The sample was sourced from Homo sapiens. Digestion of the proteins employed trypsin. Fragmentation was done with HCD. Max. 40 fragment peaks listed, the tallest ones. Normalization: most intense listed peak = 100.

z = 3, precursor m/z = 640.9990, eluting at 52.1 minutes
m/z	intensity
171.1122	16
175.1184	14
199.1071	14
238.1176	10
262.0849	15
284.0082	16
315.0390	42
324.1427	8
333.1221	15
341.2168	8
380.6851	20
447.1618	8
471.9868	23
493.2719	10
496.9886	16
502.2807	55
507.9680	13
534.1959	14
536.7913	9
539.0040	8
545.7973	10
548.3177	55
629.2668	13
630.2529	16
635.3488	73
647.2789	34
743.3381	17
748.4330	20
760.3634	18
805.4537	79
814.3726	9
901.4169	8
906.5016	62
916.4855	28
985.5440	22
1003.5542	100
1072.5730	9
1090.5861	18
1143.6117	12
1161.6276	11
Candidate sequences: {"M(+15.99)NANSLLASPTGLSPYLR": "very strong"}
Elemental formula: C83H137N23O27S
Theoretical neutral mass: 1919.9775 Da
Observed mass: 1919.975 Da
Residues the ladder does not order: M1-N2, P15-L17
Assignments: 175.1184: y1, 548.3177: y4, 635.3488: y5, 748.4330: y6, 805.4537: y7, 906.5016: y8, 1003.5542: y9, 502.2807: y9(2+), 1090.5861: y10, 545.7973: y10(2+), 1161.6276: y11, 262.0849: b2, 333.1221: b3, 447.1618: b4, 534.1959: b5, 647.2789: b6, 760.3634: b7, 985.5440: y9-H2O, 493.2719: y9-H2O(2+), 1072.5730: y10-H2O, 536.7913: y10-H2O(2+), 1143.6117: y11-H2O, 629.2668: b6-H2O, 630.2529: b6-NH3, 743.3381: b7-NH3, 814.3726: b8-NH3, 171.1122: GL internal, 199.1071: PT internal